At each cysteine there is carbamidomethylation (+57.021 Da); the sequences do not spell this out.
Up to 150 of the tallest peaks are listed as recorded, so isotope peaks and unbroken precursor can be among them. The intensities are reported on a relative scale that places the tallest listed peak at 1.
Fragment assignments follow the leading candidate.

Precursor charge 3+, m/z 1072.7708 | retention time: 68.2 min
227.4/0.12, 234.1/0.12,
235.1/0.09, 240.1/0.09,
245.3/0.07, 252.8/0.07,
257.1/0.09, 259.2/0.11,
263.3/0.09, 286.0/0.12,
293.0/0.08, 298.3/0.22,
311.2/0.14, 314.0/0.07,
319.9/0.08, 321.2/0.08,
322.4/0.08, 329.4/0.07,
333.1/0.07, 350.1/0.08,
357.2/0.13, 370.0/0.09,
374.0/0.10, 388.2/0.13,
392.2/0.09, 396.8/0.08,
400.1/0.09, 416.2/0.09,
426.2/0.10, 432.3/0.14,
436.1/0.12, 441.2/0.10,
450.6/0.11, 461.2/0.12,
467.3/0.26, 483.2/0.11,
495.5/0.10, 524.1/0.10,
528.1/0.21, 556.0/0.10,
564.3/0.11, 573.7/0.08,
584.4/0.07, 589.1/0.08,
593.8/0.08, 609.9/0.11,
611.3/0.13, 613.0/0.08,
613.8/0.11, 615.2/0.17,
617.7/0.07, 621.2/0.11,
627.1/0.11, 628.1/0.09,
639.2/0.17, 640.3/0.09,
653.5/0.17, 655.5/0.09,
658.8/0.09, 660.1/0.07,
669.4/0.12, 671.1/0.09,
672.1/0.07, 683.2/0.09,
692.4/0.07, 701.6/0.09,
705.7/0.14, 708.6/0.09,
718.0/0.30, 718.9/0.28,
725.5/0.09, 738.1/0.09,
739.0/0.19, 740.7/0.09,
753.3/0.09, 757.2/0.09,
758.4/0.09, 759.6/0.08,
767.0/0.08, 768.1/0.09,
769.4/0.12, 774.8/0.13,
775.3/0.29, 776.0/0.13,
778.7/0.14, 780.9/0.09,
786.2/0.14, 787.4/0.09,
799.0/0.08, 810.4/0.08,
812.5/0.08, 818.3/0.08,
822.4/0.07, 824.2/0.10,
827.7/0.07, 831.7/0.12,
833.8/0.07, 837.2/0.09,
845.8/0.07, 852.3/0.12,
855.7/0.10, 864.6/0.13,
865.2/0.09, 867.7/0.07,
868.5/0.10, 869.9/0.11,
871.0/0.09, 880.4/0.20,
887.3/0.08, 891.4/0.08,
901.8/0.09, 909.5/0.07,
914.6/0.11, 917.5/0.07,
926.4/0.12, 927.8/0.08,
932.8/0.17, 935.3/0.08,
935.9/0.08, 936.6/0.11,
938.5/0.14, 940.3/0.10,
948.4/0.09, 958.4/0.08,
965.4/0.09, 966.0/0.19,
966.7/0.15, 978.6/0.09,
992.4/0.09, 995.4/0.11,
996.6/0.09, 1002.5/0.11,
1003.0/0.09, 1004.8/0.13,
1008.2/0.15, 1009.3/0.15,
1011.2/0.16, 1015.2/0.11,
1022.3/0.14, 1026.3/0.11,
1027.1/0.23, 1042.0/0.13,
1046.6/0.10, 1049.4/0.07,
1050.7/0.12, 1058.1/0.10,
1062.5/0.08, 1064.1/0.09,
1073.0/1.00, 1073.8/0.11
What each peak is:
- 234.1: y2
- 319.9: b3
- 321.2: y3
- 436.1: y4
- 483.2: b4
- 564.3: y6
- 621.2: y7
- 639.2: b6
- 640.3: b6 isotope
- 739.0: y19++
- 775.3: y9
- 927.8: b19++
- 935.3: y10
- 992.4: y11
- 1026.3: b9
- 1049.4: y12
Top candidate: DFGYGVEEEEEEAAAGGGGGAGAGGGCGPGGADSSK
How sure: strong, 90%
Mods: only the fixed ones; Chemical formula: C129H190N38O57S; Monoisotopic mass: 3215.2858 Da; Mass error: +1.5 ppm; Bonds covered: 15 of 35; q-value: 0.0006; Protein: Ras-related GTP-binding protein C (Rragc, Q99K70); Residues: 25-60; Stretches of unproven order: D1-G3, G5-V6, E10-G17, G20-G24, G28-P29, G31-A32, S35-K36

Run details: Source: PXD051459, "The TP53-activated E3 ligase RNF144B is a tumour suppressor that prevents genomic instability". The sample under study is from Mus musculus. Sample conditions: material: oncogene-expressing (E1A, HRas G12V) mouse embryonic fibroblasts; genotype: control shRNA (Renilla); medium: DMEM with 10% FBS. The proteins had been digested by trypsin. Tandem mass spectra were obtained on Orbitrap Eclipse by means of HCD fragmentation. Fragment masses are of low resolution, good to about 0.5 m/z.